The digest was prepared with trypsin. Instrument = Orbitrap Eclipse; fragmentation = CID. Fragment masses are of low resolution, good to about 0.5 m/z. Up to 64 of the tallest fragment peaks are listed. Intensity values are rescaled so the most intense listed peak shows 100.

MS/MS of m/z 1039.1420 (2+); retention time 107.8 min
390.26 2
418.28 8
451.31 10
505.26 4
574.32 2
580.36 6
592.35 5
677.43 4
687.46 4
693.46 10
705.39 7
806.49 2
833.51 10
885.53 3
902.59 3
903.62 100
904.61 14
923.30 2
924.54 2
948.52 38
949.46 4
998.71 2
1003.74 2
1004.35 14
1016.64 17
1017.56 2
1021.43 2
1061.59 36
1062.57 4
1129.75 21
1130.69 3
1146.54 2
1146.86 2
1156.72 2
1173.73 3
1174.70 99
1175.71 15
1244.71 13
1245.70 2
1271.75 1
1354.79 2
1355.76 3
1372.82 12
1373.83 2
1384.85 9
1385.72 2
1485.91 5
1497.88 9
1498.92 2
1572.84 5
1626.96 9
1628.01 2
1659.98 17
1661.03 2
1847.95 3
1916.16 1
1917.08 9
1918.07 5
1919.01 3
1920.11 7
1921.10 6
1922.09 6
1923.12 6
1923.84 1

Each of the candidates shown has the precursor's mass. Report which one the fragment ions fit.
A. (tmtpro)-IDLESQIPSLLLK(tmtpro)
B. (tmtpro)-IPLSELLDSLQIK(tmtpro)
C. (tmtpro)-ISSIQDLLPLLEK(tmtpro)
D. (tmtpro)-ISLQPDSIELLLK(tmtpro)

(tmtpro)-ISSIQDLLPLLEK(tmtpro), choice C.

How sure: 99%
Matched peaks: 903.62 [y5], 1174.70 [b8], 948.52 [b6], 1061.59 [b7], 1129.75 [y7], 1659.98 [y12], 1016.64 [y6], 1175.71 [b8+i], 904.61 [y5+i], 1244.71 [y8], 1372.82 [y9], 451.31 [y1], 833.51 [b5], 693.46 [y3], 1626.96 [b12], 1497.88 [b11], 1384.85 [b10], 418.28 [b1], 705.39 [b4], 580.36 [y2], 1572.84 [y11], 1485.91 [y10], 592.35 [b3], 949.46 [b6+i], 1062.57 [b7+i], 687.46 [b4-H2O], 505.26 [b2], 677.43 [a4], 885.53 [y5-H2O], 1130.69 [y7+i], 1355.76 [y9-NH3], 574.32 [b3-H2O], 806.49 [y4], 1156.72 [b8-H2O], 1017.56 [y6+i], 998.71 [y6-H2O], 1498.92 [b11+i], 1245.70 [y8+i], 1373.83 [y9+i], 1385.72 [b10+i], 1661.03 [y12+i], 390.26 [a1], 1628.01 [b12+i], 1354.79 [y9-H2O], 1271.75 [b9]